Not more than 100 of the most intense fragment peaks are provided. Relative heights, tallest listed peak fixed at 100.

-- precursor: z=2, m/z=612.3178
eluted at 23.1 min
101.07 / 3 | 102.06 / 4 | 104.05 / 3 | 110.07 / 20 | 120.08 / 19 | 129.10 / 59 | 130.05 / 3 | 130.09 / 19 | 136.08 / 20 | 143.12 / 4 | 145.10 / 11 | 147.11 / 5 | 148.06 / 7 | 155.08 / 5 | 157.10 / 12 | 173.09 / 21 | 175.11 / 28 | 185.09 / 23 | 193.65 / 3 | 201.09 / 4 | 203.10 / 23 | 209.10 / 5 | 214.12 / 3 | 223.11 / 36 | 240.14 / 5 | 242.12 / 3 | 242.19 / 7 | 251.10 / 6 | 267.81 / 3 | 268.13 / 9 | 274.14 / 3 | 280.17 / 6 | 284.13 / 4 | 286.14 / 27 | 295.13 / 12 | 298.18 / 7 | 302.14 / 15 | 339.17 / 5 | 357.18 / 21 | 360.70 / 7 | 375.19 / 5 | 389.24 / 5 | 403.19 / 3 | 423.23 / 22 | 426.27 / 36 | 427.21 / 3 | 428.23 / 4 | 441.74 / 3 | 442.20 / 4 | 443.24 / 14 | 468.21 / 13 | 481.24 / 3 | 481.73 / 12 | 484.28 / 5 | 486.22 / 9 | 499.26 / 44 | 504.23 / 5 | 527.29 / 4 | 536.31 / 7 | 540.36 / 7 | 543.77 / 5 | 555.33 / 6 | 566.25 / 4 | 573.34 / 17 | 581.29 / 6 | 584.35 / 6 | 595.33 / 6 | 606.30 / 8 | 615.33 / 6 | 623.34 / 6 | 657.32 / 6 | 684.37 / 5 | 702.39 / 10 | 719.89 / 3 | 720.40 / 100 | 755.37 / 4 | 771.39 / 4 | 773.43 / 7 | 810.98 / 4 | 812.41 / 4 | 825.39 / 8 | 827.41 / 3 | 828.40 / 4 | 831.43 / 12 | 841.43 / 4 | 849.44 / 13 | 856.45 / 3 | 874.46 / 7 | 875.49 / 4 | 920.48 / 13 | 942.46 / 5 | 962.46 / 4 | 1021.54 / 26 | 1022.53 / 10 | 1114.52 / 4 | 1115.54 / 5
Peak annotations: 102.06 = E immonium, 120.08 = F immonium, 130.05 = y1-H2O, 148.06 = y1, 175.11 = a2, 185.09 = b2-H2O, 203.10 = b2, 280.17 = internal-PSL-H2O, 284.13 = internal-TAE-H2O, 286.14 = b3-H2O, 295.13 = y2, 298.18 = internal-PSL, 302.14 = internal-TAE, 357.18 = b4-H2O, 360.70 = y6^2+, 375.19 = b4, 423.23 = y3, 426.27 = internal-PSLK, 486.22 = b5-H2O, 504.23 = b5, 536.31 = y4, 573.34 = internal-PSLKF, 623.34 = y5, 702.39 = y6-H2O, 720.40 = y6, 831.43 = y7-H2O, 849.44 = y7, 920.48 = y8
Interpretation: TTTAEPSLKFE (0.99)
PTMs: none; Chemical formula: C54H86N12O20; Calculated mass: 1222.6081 Da; Precursor mass error: +10.5 ppm; Matched intensity: 45%; Observed mass: 1222.621 Da; Termini: one end was not made by the enzyme

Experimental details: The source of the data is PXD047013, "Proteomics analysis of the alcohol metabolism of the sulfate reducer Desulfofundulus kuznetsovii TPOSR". Sample from Desulfofundulus sp. TPOSR. Sample details: strain: TPOSR (DSM 110707); genome: GCF_011393055.1; material: cells; time: mid-exponential phase. Peptides were produced with trypsin as the protease. Note that the data were acquired on Orbitrap Exploris 480 with HCD fragmentation.